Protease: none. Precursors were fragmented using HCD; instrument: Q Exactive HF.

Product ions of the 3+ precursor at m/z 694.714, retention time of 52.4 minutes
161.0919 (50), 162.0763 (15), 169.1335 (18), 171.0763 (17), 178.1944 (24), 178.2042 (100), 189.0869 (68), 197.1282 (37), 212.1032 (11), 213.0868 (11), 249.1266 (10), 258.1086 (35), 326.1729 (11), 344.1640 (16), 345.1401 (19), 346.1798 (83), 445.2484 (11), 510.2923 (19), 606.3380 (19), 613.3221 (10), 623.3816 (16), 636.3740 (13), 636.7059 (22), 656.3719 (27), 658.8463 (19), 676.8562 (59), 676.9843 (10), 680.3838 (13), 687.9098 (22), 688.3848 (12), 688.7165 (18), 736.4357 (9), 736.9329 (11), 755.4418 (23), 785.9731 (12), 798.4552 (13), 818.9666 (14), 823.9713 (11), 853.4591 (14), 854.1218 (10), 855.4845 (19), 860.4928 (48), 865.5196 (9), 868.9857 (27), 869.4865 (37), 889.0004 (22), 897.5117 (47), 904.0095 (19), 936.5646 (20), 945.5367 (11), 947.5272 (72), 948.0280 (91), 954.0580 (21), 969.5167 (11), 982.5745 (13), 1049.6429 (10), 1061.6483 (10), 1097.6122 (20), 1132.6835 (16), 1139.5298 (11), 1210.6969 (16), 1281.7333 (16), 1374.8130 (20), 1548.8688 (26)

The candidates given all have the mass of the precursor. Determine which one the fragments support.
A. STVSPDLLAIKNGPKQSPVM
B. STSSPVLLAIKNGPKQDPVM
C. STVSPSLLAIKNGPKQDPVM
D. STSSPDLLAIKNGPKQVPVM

Chosen: D (STSSPDLLAIKNGPKQVPVM). Matched fragment ions of the b and y series: 5 for A, 7 for B, 5 for C and 13 for D.

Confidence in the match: secure
Assignments:
| m/z | ion |
|---|---|
| 249.1266 | y2 +VM |
| 346.1798 | y3 +P |
| 445.2484 | y4 +V |
| 798.4552 | y7 +PKQ |
| 969.5167 | y9 +NG |
| 1097.6122 | y10 +K |
| 1210.6969 | y11 +I |
| 1281.7333 | y12 +A |
| 860.4928 | y16++ |
| 904.0095 | y17++ +S |
| 947.5272 | y18++ +S |
| 189.0869 | b2 +ST |
| 868.9857 | b17++ |
| 171.0763 | b2-H2O |
| 258.1086 | b3-H2O |
| 345.1401 | b4-H2O |
| 161.0919 | a2 |
| 688.7165 | parent-H2O+++ |
| 326.1729 | int. PDL |
| 510.2923 | int. PDLLA |
| 869.4865 | b17++ 13C |
| 948.0280 | y18++ 13C |